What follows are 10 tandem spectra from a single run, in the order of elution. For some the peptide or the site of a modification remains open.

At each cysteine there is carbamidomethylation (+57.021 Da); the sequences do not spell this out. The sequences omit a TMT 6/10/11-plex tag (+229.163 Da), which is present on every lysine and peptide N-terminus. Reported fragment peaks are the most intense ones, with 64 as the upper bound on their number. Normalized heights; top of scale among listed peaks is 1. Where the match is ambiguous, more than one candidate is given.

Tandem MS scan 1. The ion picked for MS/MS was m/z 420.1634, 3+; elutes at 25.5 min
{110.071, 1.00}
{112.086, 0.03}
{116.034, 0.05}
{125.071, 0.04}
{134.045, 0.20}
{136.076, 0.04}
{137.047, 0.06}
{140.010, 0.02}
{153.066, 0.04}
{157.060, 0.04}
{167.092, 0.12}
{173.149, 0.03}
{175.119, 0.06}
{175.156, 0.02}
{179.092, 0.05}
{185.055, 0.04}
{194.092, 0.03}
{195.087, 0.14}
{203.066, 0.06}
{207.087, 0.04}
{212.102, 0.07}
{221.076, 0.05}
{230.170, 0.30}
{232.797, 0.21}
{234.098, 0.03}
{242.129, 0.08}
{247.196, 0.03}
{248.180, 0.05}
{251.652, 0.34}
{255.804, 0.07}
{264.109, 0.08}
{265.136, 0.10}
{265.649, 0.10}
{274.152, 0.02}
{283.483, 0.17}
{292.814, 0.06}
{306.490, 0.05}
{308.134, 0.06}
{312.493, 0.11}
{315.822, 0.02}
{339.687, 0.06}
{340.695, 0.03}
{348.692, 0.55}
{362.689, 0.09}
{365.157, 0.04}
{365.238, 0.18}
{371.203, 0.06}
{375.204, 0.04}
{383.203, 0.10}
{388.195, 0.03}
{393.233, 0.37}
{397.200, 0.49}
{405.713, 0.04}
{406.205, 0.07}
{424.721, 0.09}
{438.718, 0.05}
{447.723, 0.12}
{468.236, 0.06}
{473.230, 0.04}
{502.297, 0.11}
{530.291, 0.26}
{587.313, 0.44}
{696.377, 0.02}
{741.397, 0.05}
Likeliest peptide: YHGHS(+79.97)M(+15.99)SD
Certainty: 90%
Competing matches: YHGHSM(+15.99)S(+79.97)D (confidence 10%)
Same sequence; the site is what is uncertain.
Modifications: phosphorylation on S5 and oxidation on M6 | Error: -0.4 ppm | Bond coverage: 6 of 7
Peak identities for the leading candidate:
110.071	imm(H)
116.034	y1-H2O+
134.045	y1+
136.076	imm(Y)
167.092	HG-CO internal
195.087	HG internal
203.066	y2-H2O+
221.076	y2+
230.170	whole tag
265.649	b2++
362.689	b4++
365.238	a1+
393.233	b1+
397.200	b5-H3PO4++
502.297	a2+
530.291	b2+
587.313	b3+

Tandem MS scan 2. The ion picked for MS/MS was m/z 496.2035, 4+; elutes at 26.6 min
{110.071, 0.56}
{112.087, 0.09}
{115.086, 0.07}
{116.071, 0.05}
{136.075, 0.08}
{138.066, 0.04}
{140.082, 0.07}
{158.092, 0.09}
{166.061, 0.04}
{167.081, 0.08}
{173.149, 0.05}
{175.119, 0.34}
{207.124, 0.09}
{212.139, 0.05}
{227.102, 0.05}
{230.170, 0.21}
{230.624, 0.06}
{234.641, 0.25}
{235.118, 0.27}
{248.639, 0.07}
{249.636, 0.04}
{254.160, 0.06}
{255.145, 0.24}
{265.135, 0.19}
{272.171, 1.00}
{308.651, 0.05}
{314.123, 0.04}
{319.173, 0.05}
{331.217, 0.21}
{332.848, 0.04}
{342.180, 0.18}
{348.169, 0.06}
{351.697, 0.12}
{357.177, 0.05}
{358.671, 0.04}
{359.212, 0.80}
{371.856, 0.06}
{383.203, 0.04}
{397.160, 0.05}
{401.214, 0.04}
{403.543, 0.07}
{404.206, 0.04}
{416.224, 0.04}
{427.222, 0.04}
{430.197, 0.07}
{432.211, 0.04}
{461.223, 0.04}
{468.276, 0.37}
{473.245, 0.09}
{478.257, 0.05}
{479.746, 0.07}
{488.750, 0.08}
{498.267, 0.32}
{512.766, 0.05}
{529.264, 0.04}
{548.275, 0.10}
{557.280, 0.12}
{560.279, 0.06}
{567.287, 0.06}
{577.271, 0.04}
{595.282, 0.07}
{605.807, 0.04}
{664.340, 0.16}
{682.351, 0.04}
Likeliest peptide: EHPHS(+79.97)RS(+79.97)PS(+79.97)PEPR
Certainty: 90%
Modifications: phosphorylation on S5, phosphorylation on S7 and phosphorylation on S9 | Error: +0.0 ppm | Bond coverage: 6 of 12
Peak identities:
110.071	imm(H)
112.087	imm(R-NH3)
158.092	y1-NH3+
175.119	y1+
207.124	HP-CO internal
227.102	PE internal
230.170	whole tag
235.118	HP internal
248.639	b2++
249.636	y4++
254.160	y2-H2O+
255.145	y2-NH3+
272.171	y2+
331.217	a1+
359.212	b1+
383.203	y3-H2O+
401.214	y3+
468.276	a2+
478.257	b2-H2O+
498.267	y4+
567.287	y5-H3PO4+
664.340	y6-H3PO4+

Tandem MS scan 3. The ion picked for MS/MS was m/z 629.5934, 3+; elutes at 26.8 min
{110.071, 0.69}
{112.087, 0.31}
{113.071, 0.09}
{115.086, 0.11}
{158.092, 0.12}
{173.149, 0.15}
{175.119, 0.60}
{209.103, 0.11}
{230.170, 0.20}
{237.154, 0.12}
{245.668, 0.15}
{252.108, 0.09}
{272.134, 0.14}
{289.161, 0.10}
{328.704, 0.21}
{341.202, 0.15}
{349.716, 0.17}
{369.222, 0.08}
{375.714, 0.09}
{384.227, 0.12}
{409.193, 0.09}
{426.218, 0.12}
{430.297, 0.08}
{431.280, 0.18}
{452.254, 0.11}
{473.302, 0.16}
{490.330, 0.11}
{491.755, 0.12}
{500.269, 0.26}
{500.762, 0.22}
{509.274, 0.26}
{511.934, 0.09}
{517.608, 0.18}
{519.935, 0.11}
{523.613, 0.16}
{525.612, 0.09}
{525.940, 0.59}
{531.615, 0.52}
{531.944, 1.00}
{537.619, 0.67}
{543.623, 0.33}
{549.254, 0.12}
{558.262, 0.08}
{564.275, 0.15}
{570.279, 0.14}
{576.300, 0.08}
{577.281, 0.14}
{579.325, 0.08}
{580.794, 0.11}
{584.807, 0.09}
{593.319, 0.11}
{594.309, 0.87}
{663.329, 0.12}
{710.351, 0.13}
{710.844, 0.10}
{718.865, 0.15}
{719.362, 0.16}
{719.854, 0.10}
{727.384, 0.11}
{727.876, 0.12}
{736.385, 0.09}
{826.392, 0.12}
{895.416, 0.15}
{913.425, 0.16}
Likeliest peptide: SRS(+79.97)RS(+79.97)YS(+79.97)PAHNR
Certainty: 75%
Competing matches: S(+79.97)RSRS(+79.97)YS(+79.97)PAHNR (confidence 10%); SRS(+79.97)RSY(+79.97)S(+79.97)PAHNR (confidence 5%); S(+79.97)RS(+79.97)RSYS(+79.97)PAHNR (confidence 5%)
Same sequence; the site is what is uncertain.
Peak identities for the leading candidate:
110.071	imm(H)
112.087	imm(R-NH3)
158.092	y1-NH3+
175.119	y1+
230.170	whole tag
237.154	b2++
272.134	y2-NH3+
289.161	y2+
349.716	b4-H3PO4++
409.193	y3-NH3+
426.218	y3+
473.302	b2+
577.281	y5-NH3+
594.309	y5+
663.329	y6-H3PO4+
826.392	y7-H3PO4+

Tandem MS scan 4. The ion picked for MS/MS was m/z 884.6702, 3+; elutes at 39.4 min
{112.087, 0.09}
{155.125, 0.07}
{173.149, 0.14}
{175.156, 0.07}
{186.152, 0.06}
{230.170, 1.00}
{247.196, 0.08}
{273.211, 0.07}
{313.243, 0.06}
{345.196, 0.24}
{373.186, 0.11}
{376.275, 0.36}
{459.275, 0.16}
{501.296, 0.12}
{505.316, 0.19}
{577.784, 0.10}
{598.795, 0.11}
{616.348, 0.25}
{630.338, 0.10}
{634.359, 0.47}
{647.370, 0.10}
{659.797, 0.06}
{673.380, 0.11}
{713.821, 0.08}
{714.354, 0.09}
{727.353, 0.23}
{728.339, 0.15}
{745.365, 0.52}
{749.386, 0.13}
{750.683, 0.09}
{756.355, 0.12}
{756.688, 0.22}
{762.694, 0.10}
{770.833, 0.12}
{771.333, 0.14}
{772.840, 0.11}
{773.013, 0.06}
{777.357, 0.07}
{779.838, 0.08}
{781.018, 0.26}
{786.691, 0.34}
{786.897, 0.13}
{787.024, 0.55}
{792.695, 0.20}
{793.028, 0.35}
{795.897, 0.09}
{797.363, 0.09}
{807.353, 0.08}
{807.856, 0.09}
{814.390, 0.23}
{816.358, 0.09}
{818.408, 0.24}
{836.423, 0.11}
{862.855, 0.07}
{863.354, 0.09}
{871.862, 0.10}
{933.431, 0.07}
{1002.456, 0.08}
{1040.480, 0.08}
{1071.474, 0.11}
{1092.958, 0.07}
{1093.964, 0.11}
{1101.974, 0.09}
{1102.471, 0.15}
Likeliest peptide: DREDS(+79.97)PERCS(+79.97)DS(+79.97)DEEK
Certainty: 95%
Modifications: phosphorylation on S5, phosphorylation on S10 and phosphorylation on S12 | Error: -0.6 ppm | Bond coverage: 8 of 15
Peak identities:
112.087	imm(R-NH3)
230.170	whole tag
345.196	b1+
373.186	b4++
376.275	y1+
501.296	b2+
505.316	y2+
598.795	b8-H3PO4++
616.348	y3-H2O+
630.338	b3+
634.359	y3+
727.353	b4-H2O+
728.339	b4-NH3+
745.365	b4+
749.386	y4+
814.390	b5-H3PO4+
818.408	y5-H3PO4+
933.431	y6-H3PO4+
1040.480	b7-H3PO4+

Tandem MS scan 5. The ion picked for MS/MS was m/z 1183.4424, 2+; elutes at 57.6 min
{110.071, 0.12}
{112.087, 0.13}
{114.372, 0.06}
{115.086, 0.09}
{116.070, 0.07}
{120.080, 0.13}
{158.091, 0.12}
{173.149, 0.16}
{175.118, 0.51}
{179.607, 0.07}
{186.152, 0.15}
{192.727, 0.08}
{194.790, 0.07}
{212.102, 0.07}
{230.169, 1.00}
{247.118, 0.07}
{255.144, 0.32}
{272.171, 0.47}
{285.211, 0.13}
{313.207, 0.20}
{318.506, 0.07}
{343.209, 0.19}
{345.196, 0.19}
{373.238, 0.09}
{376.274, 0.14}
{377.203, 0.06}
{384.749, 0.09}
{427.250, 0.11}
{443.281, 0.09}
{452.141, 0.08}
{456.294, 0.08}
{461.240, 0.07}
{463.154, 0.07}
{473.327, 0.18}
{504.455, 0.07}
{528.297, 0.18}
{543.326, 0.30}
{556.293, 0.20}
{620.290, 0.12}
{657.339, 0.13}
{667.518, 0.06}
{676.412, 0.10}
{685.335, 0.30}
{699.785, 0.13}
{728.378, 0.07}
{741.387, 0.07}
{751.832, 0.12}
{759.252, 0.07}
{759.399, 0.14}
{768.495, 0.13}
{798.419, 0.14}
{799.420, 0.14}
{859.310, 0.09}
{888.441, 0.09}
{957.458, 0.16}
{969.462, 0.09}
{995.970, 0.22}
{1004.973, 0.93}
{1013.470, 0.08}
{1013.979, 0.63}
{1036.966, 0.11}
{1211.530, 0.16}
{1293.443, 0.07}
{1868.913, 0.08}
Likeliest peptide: M(+15.99)NEEIS(+79.97)S(+79.97)DS(+79.97)ESESLAPR
Certainty: 85%
Modifications: oxidation on M1, phosphorylation on S6, phosphorylation on S7 and phosphorylation on S9 | Error: +1.2 ppm | Bond coverage: 9 of 16
Peak identities:
112.087	imm(R-NH3)
158.091	y1-NH3+
175.118	y1+
230.169	whole tag
255.144	y2-NH3+
272.171	y2+
343.209	y3+
377.203	b1+
427.250	b2-CH4SO+
456.294	y4+
543.326	y5+
556.293	b3-CH4SO+
620.290	b3+
685.335	b4-CH4SO+
741.387	y7-H2O+
759.399	y7+
798.419	b5-CH4SO+
799.420	b5-CH4SO+ iso1
888.441	y8+
957.458	y9-H3PO4+
1293.443	b8-H2O+

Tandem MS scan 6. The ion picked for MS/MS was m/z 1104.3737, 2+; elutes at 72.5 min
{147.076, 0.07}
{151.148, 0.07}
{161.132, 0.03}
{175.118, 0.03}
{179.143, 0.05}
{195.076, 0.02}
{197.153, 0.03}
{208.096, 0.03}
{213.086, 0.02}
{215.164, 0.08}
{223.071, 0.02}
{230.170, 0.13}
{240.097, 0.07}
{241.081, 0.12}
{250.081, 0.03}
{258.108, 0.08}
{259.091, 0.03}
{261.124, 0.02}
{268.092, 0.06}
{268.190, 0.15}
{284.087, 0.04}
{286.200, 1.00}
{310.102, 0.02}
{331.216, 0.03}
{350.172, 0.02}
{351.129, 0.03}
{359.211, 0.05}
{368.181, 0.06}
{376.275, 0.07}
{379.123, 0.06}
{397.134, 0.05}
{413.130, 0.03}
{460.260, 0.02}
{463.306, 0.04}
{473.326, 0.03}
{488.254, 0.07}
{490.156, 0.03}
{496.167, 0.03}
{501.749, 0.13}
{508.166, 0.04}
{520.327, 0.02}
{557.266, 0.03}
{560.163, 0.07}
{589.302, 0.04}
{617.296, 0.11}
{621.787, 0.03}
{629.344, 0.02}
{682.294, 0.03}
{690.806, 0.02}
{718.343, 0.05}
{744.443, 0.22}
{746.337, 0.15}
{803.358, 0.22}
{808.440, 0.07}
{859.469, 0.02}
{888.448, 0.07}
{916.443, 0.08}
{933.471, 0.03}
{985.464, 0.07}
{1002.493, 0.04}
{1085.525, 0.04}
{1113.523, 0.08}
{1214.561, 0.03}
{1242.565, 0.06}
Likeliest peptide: EEEEGIS(+79.97)QES(+79.97)S(+79.97)EEEQ
Certainty: 98%
Modifications: phosphorylation on S7, phosphorylation on S10 and phosphorylation on S11 | Error: +0.4 ppm | Bond coverage: 7 of 14
Peak identities:
147.076	y1+
230.170	whole tag
258.108	y2-H2O+
259.091	y2-NH3+
331.216	a1+
359.211	b1+
460.260	a2+
488.254	b2+
589.302	a3+
617.296	b3+
718.343	a4+
746.337	b4+
803.358	b5+
888.448	a6+
916.443	b6+
985.464	b7-H3PO4+
1113.523	b8-H3PO4+
1242.565	b9-H3PO4+

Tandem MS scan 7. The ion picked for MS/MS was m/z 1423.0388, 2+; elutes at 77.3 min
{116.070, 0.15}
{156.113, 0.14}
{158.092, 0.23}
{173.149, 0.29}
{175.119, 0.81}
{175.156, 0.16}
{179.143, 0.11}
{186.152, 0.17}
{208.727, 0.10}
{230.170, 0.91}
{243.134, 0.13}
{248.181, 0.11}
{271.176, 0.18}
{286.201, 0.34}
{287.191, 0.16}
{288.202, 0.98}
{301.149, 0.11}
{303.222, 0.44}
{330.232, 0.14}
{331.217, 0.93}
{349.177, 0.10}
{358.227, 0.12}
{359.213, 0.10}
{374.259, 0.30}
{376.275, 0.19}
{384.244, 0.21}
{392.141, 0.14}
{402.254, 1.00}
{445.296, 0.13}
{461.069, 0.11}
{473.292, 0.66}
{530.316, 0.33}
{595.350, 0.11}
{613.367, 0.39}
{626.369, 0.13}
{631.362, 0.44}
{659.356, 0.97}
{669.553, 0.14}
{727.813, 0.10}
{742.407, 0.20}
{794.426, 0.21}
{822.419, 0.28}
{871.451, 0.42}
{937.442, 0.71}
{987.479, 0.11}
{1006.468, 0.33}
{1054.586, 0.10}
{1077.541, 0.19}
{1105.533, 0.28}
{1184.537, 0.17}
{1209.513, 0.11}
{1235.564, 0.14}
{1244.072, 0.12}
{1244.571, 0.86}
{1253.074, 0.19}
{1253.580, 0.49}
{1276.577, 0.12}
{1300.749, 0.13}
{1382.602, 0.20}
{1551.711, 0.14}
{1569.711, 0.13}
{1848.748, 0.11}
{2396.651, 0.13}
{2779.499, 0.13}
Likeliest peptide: TAAGEYDS(+79.97)VS(+79.97)ES(+79.97)EDEEM(+15.99)LEIR
Certainty: 95%
Modifications: phosphorylation on S8, phosphorylation on S10, phosphorylation on S12 and oxidation on M17 | Error: +1.9 ppm | Bond coverage: 9 of 20
Peak identities:
158.092	y1-NH3+
175.119	y1+
230.170	whole tag
243.134	LE internal
271.176	y2-NH3+
288.202	y2+
303.222	a1+
331.217	b1+
374.259	a2+
384.244	b2-H2O+
402.254	b2+
445.296	a3+
473.292	b3+
530.316	b4+
613.367	y5-CH4SO+
631.362	a5+
659.356	b5+
742.407	y6-CH4SO+
794.426	a6+
822.419	b6+
871.451	y7-CH4SO+
937.442	b7+
1006.468	b8-H3PO4+
1105.533	b9-H3PO4+

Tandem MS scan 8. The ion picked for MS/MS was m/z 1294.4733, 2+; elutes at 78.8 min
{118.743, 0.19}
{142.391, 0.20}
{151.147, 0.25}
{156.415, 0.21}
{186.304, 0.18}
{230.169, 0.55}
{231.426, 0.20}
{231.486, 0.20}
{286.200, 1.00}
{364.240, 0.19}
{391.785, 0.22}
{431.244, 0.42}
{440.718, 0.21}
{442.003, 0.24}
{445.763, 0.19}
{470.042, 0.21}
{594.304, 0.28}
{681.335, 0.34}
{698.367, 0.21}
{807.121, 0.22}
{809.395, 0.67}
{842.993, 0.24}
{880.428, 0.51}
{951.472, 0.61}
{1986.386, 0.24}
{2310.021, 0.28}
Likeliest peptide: GGSYSQAACS(+79.97)DS(+79.97)AQGSDVS(+79.97)LTA
Certainty: 15%
Competing matches: GGSYSQAACS(+79.97)DSAQGS(+79.97)DVS(+79.97)LTA (confidence 15%); GGSYSQAACSDS(+79.97)AQGS(+79.97)DVS(+79.97)LTA (confidence 15%); GGSYSQAACS(+79.97)DS(+79.97)AQGS(+79.97)DVSLTA (confidence 10%)
Same sequence; the site is what is uncertain.
Peak identities for the leading candidate:
230.169	whole tag
431.244	b3+
594.304	b4+
681.335	b5+
809.395	b6+
880.428	b7+
951.472	b8+

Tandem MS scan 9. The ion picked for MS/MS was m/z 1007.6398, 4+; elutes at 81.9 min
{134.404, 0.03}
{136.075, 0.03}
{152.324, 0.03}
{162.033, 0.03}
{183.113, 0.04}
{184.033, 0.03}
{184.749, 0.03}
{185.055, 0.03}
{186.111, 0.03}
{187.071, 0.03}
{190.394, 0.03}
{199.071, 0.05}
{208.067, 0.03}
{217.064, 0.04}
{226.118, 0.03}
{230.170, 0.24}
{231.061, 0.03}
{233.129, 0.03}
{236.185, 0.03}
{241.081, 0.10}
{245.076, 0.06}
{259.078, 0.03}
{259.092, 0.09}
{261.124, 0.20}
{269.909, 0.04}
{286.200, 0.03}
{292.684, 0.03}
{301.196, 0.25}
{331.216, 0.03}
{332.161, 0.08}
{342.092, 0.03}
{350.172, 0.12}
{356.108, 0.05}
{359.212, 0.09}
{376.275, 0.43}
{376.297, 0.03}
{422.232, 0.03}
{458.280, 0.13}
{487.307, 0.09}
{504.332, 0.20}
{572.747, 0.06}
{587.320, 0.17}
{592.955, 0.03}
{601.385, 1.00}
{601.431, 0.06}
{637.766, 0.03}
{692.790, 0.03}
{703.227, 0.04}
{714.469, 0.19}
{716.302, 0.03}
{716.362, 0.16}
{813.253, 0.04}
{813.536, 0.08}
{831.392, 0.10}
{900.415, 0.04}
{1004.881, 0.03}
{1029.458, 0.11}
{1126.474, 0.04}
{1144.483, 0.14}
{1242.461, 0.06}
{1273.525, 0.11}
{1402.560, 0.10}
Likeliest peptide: EVEEDS(+79.97)EDEEM(+15.99)S(+79.97)EDEEDDS(+79.97)SGEEVVIPQK
Certainty: 35%
Competing matches: EVEEDS(+79.97)EDEEM(+15.99)S(+79.97)EDEEDDSS(+79.97)GEEVVIPQK (confidence 35%); EVEEDS(+79.97)EDEEM(+15.99)SEDEEDDS(+79.97)S(+79.97)GEEVVIPQK (confidence 30%)
Same sequence; the site is what is uncertain.
Peak identities for the leading candidate:
187.071	GE internal
226.118	PQ internal
230.170	whole tag
231.061	DD internal
241.081	EE-H2O internal
245.076	ED internal
259.092	EE internal
292.684	y3-NH3++
301.196	y3++
331.216	a1+
359.212	b1+
376.275	y1+
458.280	b2+
487.307	y2-NH3+
504.332	y2+
587.320	b3+
601.385	y3+
714.469	y4+
716.362	b4+
813.536	y5+
831.392	b5+
900.415	b6-H3PO4+
1029.458	b7-H3PO4+
1144.483	b8-H3PO4+
1242.461	b8+
1273.525	b9-H3PO4+
1402.560	b10-H3PO4+

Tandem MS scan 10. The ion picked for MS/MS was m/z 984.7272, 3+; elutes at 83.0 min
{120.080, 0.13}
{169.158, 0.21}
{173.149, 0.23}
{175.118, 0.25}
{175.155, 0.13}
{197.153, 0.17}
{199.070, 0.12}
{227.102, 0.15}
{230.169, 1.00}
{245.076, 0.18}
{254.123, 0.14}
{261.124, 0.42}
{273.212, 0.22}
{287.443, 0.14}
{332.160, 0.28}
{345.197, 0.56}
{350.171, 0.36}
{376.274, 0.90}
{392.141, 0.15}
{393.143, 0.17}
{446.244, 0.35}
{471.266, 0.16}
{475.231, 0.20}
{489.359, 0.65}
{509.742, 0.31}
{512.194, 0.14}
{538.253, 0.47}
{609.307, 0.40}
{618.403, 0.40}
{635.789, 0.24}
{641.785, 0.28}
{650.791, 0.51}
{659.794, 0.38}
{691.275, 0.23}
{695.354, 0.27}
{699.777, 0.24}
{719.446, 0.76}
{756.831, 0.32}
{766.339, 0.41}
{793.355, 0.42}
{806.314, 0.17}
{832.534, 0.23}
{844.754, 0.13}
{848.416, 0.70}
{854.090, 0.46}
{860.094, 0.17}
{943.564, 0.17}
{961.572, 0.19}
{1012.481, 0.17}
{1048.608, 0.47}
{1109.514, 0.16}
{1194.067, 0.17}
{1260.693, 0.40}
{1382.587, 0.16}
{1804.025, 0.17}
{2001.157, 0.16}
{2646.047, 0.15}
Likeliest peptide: DTYS(+79.97)DRSGS(+79.97)S(+79.97)S(+79.97)PDSEITELK
Certainty: 35%
Competing matches: DTYS(+79.97)DRS(+79.97)GSS(+79.97)S(+79.97)PDSEITELK (confidence 30%); DTYS(+79.97)DRS(+79.97)GS(+79.97)SS(+79.97)PDSEITELK (confidence 25%)
Same sequence; the site is what is uncertain.
Peak identities for the leading candidate:
230.169	whole tag
345.197	b1+
376.274	y1+
446.244	b2+
475.231	b6-H3PO4++
489.359	y2+
609.307	b3+
618.403	y3+
719.446	y4+
793.355	b5-H3PO4+
832.534	y5+
943.564	y6-H2O+
961.572	y6+
1048.608	y7+
1260.693	y9+

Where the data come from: Sample from Homo sapiens. The sample: material: biliary tract cancer cells; strain: KKU-100; time: 15 min; extract: Fe(III)-IMAC phosphopeptide enrichment. The proteins had been digested by trypsin. Instrument of acquisition: Q Exactive.